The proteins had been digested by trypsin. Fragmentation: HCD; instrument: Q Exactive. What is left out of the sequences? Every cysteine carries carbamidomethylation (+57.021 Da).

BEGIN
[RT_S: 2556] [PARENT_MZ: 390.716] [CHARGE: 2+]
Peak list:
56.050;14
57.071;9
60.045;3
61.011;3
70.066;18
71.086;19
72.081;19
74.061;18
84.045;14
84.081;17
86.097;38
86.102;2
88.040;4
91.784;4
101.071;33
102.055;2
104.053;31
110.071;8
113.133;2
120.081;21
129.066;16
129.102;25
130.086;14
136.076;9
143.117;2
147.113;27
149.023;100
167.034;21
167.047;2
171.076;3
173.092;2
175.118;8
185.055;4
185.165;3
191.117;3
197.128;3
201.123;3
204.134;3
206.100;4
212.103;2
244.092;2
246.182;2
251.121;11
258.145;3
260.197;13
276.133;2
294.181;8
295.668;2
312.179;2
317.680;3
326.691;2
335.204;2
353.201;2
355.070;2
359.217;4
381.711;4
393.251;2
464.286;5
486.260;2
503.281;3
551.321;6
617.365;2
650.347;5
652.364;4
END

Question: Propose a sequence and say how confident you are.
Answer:
  GATSGLFK (98%)

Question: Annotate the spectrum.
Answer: 147.11 = y1 | 294.18 = y2 | 464.29 = y4 | 551.32 = y5 | 652.36 = y6 | 326.69 = y6(2+) | 129.07 = b2 | 129.10 = y1-H2O | 130.09 = y1-NH3 | 317.68 = y6-H2O(2+) | 353.20 = y7-H2O(2+) | 212.10 = b3-H2O | 101.07 = a2 | 381.71 = precursor-H2O(2+) | 258.15 = int(SGL) | 60.05 = imm S | 74.06 = imm T | 84.08 = imm K-NH3 | 86.10 = imm L/I | 120.08 = imm F

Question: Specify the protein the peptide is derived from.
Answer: Zinc finger protein 22 (Znf22, Q9ERU3), residues 227 to 234; number of other genes with the same peptide: 1.